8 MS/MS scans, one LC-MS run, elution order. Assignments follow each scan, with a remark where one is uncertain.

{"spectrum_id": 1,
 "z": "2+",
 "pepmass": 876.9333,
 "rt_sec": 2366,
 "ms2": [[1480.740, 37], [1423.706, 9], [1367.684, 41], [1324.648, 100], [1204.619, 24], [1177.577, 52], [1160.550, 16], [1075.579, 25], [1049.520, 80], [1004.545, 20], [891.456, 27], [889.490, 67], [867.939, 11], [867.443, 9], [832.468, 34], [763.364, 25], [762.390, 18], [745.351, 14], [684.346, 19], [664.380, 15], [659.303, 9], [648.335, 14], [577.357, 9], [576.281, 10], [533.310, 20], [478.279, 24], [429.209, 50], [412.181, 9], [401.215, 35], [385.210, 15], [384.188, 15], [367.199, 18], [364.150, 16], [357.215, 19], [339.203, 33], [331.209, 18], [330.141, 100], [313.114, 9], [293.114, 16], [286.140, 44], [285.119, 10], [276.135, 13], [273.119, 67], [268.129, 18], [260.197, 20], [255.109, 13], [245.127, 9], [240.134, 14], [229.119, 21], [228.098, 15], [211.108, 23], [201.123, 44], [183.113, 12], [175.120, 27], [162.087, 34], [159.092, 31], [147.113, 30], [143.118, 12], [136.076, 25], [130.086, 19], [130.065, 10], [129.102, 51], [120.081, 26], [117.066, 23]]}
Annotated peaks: 175.120 -> y1; 331.209 -> y3; 478.279 -> y4; 664.380 -> y6; 832.468 -> y8; 889.490 -> y9; 1049.520 -> y10; 1177.577 -> y11; 1324.648 -> y12; 1423.706 -> y13; 1480.740 -> y14; 273.119 -> b2; 330.141 -> b3; 429.209 -> b4; 576.281 -> b5; 1160.550 -> y11-NH3; 255.109 -> b2-H2O; 313.114 -> b3-NH3; 412.181 -> b4-NH3; 117.066 -> a1; 245.127 -> a2; 401.215 -> a4; 276.135 -> internal FQ; 120.081 -> Imm-F
Likeliest peptide: (+57.02)-SQGVFQC(+57.02)GPASVFGVR
Certainty: very low, 35%
Close rivals: none of these - medium, 65%

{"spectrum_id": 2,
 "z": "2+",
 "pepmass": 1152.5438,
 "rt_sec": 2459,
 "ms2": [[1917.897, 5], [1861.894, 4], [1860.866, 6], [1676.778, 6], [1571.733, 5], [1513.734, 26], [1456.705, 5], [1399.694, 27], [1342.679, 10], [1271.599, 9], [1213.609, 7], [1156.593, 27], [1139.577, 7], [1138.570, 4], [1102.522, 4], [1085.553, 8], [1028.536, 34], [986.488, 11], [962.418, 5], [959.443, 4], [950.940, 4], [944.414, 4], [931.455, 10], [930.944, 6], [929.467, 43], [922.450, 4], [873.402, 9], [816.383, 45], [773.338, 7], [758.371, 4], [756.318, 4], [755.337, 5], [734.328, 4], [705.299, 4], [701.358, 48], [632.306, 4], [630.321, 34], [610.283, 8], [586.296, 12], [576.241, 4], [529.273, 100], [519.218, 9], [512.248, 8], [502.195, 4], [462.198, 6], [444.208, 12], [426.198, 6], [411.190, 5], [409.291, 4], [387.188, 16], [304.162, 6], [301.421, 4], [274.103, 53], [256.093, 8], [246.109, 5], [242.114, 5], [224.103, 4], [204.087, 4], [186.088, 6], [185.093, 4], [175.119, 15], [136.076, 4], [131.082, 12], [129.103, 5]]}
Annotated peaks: 175.119 -> y1; 304.162 -> y2; 529.273 -> y4; 630.321 -> y5; 701.358 -> y6; 816.383 -> y7; 929.467 -> y8; 1028.536 -> y9; 1156.593 -> y10; 1342.679 -> y11; 1399.694 -> y12; 1513.734 -> y13; 1860.866 -> y16; 930.944 -> y16^2+; 1917.897 -> y17; 274.103 -> b2; 387.188 -> b3; 444.208 -> b4; 962.418 -> b9; 512.248 -> y4-NH3; 1139.577 -> y10-NH3; 950.940 -> y17-NH3^2+; 256.093 -> b2-H2O; 426.198 -> b4-H2O; 610.283 -> b6-H2O; 773.338 -> b7-H2O; 944.414 -> b9-H2O; 246.109 -> a2; 185.093 -> internal PS; 224.103 -> internal GPS-H2O; 242.114 -> internal GPS; 462.198 -> internal PSYN; 519.218 -> internal PSYNG; 705.299 -> internal PSYNGW; 136.076 -> Imm-Y
Likeliest peptide: TD(+57.02)LGPSYNGWQVLDATPQER
Certainty: low, 40%
Close rivals: (+57.02)-TDLGPSYNGWQVLDATPQER - very low, 30%; none of these - very low, 30%

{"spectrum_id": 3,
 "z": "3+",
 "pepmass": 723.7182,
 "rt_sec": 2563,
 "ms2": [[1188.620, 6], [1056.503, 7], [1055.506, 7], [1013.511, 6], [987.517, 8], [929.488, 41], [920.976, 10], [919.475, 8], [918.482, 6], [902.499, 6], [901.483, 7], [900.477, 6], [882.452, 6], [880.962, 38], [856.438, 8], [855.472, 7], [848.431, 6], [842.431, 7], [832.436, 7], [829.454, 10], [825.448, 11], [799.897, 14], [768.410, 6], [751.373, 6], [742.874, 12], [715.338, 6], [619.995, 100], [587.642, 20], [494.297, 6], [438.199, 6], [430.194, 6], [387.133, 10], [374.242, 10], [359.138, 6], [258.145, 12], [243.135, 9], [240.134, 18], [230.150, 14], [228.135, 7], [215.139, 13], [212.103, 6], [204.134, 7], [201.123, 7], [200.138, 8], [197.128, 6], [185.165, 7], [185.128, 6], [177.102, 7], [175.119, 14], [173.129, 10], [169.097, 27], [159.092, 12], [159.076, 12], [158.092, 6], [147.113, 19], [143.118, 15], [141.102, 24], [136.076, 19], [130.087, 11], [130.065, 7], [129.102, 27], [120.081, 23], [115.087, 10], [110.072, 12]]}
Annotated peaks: 147.113 -> y1; 374.242 -> y3; 768.410 -> y13^2+; 832.436 -> y14^2+; 880.962 -> y15^2+; 929.488 -> y16^2+; 240.134 -> b3; 129.102 -> y1-H2O; 130.087 -> y1-NH3; 920.976 -> y16-NH3^2+; 115.087 -> a2; 430.194 -> internal SLDN; 438.199 -> internal PPQD; 120.081 -> Imm-F
Likeliest peptide: AAPAPPQDFLDRLSSLDNLK via the M+1 peak
Certainty: fairly high, 90%
Backbone bonds with an ion: 7 of 19 | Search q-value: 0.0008 | Protein match: Cytoskeleton associated protein 4 (CKAP4, F6VUR4) | Position in protein: 505-524

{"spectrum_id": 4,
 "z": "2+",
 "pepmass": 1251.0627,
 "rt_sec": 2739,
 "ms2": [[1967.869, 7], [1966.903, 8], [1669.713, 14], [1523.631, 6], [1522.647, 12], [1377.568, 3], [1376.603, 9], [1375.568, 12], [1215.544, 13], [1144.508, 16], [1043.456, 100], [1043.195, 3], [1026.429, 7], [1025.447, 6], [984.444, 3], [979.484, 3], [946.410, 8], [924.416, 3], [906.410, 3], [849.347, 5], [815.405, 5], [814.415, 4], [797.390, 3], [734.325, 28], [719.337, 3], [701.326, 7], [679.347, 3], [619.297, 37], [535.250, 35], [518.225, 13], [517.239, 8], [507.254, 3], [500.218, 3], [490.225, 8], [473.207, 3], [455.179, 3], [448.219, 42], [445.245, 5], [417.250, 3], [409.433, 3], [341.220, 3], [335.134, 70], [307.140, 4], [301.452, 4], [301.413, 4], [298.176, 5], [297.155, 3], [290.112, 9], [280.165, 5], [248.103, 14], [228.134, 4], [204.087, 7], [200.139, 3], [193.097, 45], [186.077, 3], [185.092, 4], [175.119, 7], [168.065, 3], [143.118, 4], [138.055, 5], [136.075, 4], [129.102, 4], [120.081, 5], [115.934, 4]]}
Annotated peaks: 175.119 -> y1; 619.297 -> y5; 734.325 -> y6; 849.347 -> y7; 946.410 -> y8; 1043.456 -> y9; 1144.508 -> y10; 1215.544 -> y11; 1375.568 -> y12; 1522.647 -> y13; 1669.713 -> y14; 1966.903 -> y17; 335.134 -> b2; 448.219 -> b3; 535.250 -> b4; 719.337 -> b6; 979.484 -> b8; 1025.447 -> y9-H2O; 1026.429 -> y9-NH3; 517.239 -> b4-H2O; 518.225 -> b4-NH3; 701.326 -> b6-H2O; 814.415 -> b7-H2O; 815.405 -> b7-NH3; 193.097 -> a1; 307.140 -> a2; 507.254 -> a4; 185.092 -> internal SP; 200.139 -> internal NL-CO; 228.134 -> internal NL; 280.165 -> internal LSP-H2O; 298.176 -> internal LSP; 445.245 -> internal PSIF; 455.179 -> internal FFC(+57.02); 120.081 -> Imm-F; 136.075 -> Imm-Y
Likeliest peptide: (+57.02)-YNLSPSIFFC(+57.02)ATPPDDGNLC(+57.02)R
Certainty: medium, 75%
Close rivals: none of these - very low, 25%

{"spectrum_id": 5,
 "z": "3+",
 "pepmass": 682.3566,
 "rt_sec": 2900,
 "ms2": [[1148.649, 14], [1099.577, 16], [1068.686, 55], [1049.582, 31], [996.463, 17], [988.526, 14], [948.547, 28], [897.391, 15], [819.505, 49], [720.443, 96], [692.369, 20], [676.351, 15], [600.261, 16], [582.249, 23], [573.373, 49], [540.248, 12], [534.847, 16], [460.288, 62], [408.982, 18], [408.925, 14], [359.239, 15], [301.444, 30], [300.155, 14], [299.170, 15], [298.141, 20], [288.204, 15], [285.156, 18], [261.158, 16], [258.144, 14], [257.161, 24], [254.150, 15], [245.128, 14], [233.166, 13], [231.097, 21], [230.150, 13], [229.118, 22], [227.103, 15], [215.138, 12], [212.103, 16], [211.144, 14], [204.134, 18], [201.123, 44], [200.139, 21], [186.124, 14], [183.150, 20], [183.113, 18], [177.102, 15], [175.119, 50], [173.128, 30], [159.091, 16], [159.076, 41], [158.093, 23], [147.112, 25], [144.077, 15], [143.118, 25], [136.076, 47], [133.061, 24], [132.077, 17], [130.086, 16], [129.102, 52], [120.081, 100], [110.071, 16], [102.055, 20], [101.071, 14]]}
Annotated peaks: 175.119 -> y1; 288.204 -> y2; 359.239 -> y3; 460.288 -> y4; 573.373 -> y5; 720.443 -> y6; 819.505 -> y7; 948.547 -> y8; 1049.582 -> y9; 1148.649 -> y10; 229.118 -> b2; 300.155 -> b3; 600.261 -> b5; 897.391 -> b8; 996.463 -> b9; 158.093 -> y1-NH3; 582.249 -> b5-H2O; 102.055 -> a1; 201.123 -> a2; 676.351 -> parent-H2O^3+; 215.138 -> internal LT; 227.103 -> internal PE; 231.097 -> internal TE; 233.166 -> internal FL-CO; 261.158 -> internal FL; 298.141 -> internal PEA; 299.170 -> internal VAQ; 101.071 -> Imm-Q; 120.081 -> Imm-F
Likeliest peptide: EVAQD(+57.02)PEAVTEVFLTALR
Certainty: medium, 70%
Close rivals: none of these - very low, 30%

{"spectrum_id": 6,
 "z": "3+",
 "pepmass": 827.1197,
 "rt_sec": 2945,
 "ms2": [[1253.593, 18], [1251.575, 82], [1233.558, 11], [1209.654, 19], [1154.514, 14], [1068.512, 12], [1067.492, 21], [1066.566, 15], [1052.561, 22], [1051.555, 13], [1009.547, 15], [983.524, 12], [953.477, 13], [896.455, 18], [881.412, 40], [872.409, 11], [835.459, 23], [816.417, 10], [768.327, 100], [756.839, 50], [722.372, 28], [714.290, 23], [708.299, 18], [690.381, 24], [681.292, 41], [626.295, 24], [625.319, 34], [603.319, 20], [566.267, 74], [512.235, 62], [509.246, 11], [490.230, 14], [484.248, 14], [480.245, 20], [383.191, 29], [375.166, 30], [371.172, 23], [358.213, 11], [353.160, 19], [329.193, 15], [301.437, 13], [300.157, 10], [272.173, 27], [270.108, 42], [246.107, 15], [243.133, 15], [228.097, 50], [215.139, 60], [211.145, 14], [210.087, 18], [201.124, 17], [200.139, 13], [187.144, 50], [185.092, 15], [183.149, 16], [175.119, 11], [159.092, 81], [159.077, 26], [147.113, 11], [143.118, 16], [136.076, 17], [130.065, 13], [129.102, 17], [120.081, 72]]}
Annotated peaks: 175.119 -> y1; 272.173 -> y2; 816.417 -> y7; 953.477 -> y8; 1066.566 -> y9; 690.381 -> y12^2+; 983.524 -> y18^2+; 215.139 -> b2; 625.319 -> y5-NH3; 187.144 -> a2
Likeliest peptide: TLLEGSGLESILSIIHSSLAE(+57.02)PR
Certainty: very low, 25%
Close rivals: none of these - medium, 75%

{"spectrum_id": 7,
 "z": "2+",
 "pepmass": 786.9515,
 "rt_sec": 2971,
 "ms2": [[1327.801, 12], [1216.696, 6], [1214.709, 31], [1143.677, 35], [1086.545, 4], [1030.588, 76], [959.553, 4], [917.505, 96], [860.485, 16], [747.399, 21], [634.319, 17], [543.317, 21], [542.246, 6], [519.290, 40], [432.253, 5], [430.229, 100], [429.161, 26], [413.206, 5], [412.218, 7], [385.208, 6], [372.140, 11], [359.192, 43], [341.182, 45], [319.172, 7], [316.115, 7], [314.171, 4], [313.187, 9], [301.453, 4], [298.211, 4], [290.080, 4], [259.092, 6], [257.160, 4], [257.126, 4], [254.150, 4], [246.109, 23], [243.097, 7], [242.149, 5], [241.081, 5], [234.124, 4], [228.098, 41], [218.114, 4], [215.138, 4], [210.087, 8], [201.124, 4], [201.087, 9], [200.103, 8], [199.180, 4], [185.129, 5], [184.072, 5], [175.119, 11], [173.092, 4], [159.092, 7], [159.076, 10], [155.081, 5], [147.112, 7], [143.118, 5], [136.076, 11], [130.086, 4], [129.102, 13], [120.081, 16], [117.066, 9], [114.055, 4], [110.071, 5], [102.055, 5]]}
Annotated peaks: 175.119 -> y1; 319.172 -> y3; 432.253 -> y4; 519.290 -> y5; 634.319 -> y6; 747.399 -> y7; 860.485 -> y8; 917.505 -> y9; 1030.588 -> y10; 1143.677 -> y11; 1214.709 -> y12; 1327.801 -> y13; 246.109 -> b2; 359.192 -> b3; 430.229 -> b4; 543.317 -> b5; 228.098 -> b2-H2O; 341.182 -> b3-H2O; 412.218 -> b4-H2O; 117.066 -> a1; 218.114 -> a2; 185.129 -> internal LA; 201.124 -> internal SL; 215.138 -> internal TL; 298.211 -> internal LAI
Likeliest peptide: (+57.02)-STLAIIGLIDSLGSR
Certainty: medium, 70%
Close rivals: none of these - very low, 30%

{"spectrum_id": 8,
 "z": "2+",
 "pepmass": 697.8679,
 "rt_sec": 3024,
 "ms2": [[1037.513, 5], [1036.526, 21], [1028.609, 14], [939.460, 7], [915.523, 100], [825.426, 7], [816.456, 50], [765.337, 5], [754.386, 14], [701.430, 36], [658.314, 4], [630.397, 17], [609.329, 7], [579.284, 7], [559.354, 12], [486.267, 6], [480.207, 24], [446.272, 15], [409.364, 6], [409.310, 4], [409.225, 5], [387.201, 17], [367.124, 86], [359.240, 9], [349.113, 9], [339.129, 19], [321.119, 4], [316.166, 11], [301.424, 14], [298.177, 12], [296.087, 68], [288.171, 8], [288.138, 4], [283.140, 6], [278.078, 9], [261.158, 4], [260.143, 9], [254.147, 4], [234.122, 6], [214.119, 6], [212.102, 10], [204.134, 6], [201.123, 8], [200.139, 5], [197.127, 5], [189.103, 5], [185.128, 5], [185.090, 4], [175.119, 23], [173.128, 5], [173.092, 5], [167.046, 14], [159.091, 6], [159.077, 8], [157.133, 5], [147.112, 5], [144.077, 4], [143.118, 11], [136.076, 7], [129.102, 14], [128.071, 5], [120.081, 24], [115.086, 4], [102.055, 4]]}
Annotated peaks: 175.119 -> y1; 359.240 -> y3; 446.272 -> y4; 559.354 -> y5; 630.397 -> y6; 701.430 -> y7; 816.456 -> y8; 915.523 -> y9; 1028.609 -> y10; 296.087 -> b3; 367.124 -> b4; 480.207 -> b5; 579.284 -> b6; 765.337 -> b8; 278.078 -> b3-H2O; 349.113 -> b4-H2O; 339.129 -> a4; 157.133 -> internal AI-CO; 159.077 -> internal SA; 173.128 -> internal LS-CO; 185.128 -> internal AI; 201.123 -> internal LS
Likeliest peptide: SGEAIVDAALSALR with a sodium ion in place of a proton (+21.982 Da) (unlocalised)
Certainty: fairly high, 90%
Protein match: Protein disulfide-isomerase A6 (PDIA6, A0A9L0RAL3) | Position in protein: 119-132

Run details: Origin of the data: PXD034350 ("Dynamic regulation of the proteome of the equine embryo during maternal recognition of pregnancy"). Biological source: Equus caballus. Embryo samples concentrated on 10K Amicon filters, short SDS-PAGE, in-gel reduction, alkylation, LysC and trypsin digestion; nano-LC on a 50 cm C18 EasySpray column coupled to a Q Exactive HF-X, data-dependent acquisition, MaxQuant analysis. Sample details: material: embryo (conceptus). Enzyme used for proteolysis: trypsin. Spectra were acquired by HCD fragmentation.